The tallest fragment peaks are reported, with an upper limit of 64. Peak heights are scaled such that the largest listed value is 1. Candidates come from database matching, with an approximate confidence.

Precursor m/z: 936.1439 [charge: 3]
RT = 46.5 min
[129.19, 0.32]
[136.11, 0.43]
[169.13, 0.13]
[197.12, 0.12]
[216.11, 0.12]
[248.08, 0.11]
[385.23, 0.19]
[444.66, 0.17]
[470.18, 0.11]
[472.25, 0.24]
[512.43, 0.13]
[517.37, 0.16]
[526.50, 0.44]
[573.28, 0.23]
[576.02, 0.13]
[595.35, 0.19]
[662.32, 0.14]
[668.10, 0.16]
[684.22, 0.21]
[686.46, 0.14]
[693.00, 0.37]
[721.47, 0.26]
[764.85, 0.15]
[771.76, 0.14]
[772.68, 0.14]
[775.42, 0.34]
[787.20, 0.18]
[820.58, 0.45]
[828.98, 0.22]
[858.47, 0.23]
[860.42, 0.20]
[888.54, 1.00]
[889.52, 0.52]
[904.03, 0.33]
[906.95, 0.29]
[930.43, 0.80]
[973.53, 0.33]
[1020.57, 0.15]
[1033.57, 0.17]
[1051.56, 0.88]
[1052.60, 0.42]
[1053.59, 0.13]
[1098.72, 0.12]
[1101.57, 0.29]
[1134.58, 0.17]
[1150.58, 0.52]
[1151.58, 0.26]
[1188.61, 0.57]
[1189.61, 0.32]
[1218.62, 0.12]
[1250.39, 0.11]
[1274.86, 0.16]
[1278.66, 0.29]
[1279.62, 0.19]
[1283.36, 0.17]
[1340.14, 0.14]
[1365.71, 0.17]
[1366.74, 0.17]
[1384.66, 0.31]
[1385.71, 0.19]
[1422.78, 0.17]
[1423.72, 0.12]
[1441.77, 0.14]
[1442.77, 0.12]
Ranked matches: {"TGRSEMLLYVQSGPVSQDATLTSHTK": 0.99}
Molecular formula: C119H196N34O42S
Precursor error: +4.7 ppm
Cleavages seen: 17 of 25
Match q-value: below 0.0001
Protein match: Supervillin (Svil, Q8K4L3)
Organism: Mus musculus
Precursor neutral mass: 2805.410 Da
Order taken from the database: T1-M6, P14-V15, A19-T20, T25-K26
Assignments:
[129.19, 0.32] [y1-H2O]
[136.11, 0.43] [Y immonium]
[169.13, 0.13] [unknown]
[197.12, 0.12] [unknown]
[216.11, 0.12] [unknown]
[248.08, 0.11] [y2]
[385.23, 0.19] [y3]
[444.66, 0.17] [b8++]
[470.18, 0.11] [unknown]
[472.25, 0.24] [y4]
[512.43, 0.13] [unknown]
[517.37, 0.16] [unknown]
[526.50, 0.44] [b9++]
[573.28, 0.23] [y5]
[576.02, 0.13] [b10++]
[595.35, 0.19] [unknown]
[662.32, 0.14] [b6]
[668.10, 0.16] [unknown]
[684.22, 0.21] [unknown]
[686.46, 0.14] [y6]
[693.00, 0.37] [y13++]
[721.47, 0.26] [y14++]
[764.85, 0.15] [y15++]
[771.76, 0.14] [unknown]
[772.68, 0.14] [unknown]
[775.42, 0.34] [b7]
[787.20, 0.18] [unknown]
[820.58, 0.45] [unknown]
[828.98, 0.22] [y16++]
[858.47, 0.23] [y8]
[860.42, 0.20] [unknown]
[888.54, 1.00] [b8]
[889.52, 0.52] [b8 iso1]
[904.03, 0.33] [unknown]
[906.95, 0.29] [unknown]
[930.43, 0.80] [p-H2O+++]
[973.53, 0.33] [y9]
[1020.57, 0.15] [unknown]
[1033.57, 0.17] [b9-H2O]
[1051.56, 0.88] [b9]
[1052.60, 0.42] [b9 iso1]
[1053.59, 0.13] [unknown]
[1098.72, 0.12] [unknown]
[1101.57, 0.29] [y10]
[1134.58, 0.17] [unknown]
[1150.58, 0.52] [b10]
[1151.58, 0.26] [b10 iso1]
[1188.61, 0.57] [y11]
[1189.61, 0.32] [y11 iso1]
[1218.62, 0.12] [unknown]
[1250.39, 0.11] [unknown]
[1274.86, 0.16] [unknown]
[1278.66, 0.29] [b11]
[1279.62, 0.19] [b11 iso1]
[1283.36, 0.17] [unknown]
[1340.14, 0.14] [unknown]
[1365.71, 0.17] [b12]
[1366.74, 0.17] [y13-H2O]
[1384.66, 0.31] [y13]
[1385.71, 0.19] [y13 iso1]
[1422.78, 0.17] [b13]
[1423.72, 0.12] [b13 iso1]
[1441.77, 0.14] [y14]
[1442.77, 0.12] [y14 iso1]

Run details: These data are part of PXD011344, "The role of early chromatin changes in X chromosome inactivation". organism=Mus musculus. The sample: strain: TX1072 female embryonic stem cell line or derived clone; material: embryonic stem cell nuclear extract; extract: anti-FLAG immunoprecipitation, on-bead digest. The sample was digested using trypsin. Fragment spectra were generated by HCD and measured on Orbitrap Fusion. Low-resolution MS/MS; allow 0.5 m/z on fragment masses.